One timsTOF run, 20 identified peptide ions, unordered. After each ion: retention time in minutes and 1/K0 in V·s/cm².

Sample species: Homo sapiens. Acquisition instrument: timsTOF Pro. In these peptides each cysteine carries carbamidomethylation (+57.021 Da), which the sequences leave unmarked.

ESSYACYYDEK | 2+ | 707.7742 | 34.8 min | 0.973
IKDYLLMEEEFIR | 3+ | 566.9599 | 75.5 min | 0.863
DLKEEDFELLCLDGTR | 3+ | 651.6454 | 60.4 min | 0.902
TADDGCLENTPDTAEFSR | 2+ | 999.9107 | 47.7 min | 1.127
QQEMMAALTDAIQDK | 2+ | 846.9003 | 71.6 min | 1.095
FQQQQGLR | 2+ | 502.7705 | 20.2 min | 0.856
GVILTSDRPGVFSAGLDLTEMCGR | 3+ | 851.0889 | 80.5 min | 0.971
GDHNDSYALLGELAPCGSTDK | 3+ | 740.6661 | 64.0 min | 0.891
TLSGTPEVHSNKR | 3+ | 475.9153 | 13.9 min | 0.783
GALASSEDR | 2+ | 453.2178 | 8.2 min | 0.785
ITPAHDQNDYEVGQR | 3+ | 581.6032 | 26.3 min | 0.802
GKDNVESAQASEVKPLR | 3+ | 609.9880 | 26.3 min | 0.907
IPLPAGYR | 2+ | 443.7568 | 42.6 min | 0.802
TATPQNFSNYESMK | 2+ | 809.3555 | 43.5 min | 1.022
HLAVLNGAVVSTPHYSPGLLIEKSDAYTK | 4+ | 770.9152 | 66.5 min | 1.050
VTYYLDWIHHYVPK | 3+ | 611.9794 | 70.5 min | 0.872
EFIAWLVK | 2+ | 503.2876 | 76.1 min | 0.837
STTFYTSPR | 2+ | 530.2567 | 30.4 min | 0.860
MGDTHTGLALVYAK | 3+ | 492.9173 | 47.1 min | 0.788
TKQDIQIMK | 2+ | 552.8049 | 24.5 min | 0.872